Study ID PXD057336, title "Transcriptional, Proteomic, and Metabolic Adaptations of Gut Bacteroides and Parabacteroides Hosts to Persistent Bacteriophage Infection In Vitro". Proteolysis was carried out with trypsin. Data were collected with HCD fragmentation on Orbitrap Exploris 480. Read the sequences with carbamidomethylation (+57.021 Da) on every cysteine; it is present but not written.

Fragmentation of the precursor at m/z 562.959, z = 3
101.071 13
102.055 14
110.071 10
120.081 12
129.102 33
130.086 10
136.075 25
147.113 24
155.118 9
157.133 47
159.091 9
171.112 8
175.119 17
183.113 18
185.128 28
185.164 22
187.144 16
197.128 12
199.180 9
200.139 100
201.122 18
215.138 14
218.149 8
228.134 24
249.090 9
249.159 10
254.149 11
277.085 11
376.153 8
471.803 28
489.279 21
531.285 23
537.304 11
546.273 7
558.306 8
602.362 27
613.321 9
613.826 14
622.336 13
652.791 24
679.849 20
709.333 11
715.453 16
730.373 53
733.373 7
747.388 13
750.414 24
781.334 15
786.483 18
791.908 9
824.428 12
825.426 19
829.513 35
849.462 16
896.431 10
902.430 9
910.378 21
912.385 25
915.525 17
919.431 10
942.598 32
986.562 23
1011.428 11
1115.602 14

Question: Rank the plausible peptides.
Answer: NLTDQEAEAIIAKDR
Probability correct: 0.99
Other possibilities: n/a

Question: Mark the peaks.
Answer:
175.119: y1
489.279: y4
602.362: y5
715.453: y6
786.483: y7
915.525: y8
986.562: y9
1115.602: y10
558.306: y10 2+
622.336: y11 2+
679.849: y12 2+
730.373: y13 2+
228.134: b2
613.826: y11-NH3 2+
200.139: a2
101.071: immonium Q
102.055: immonium E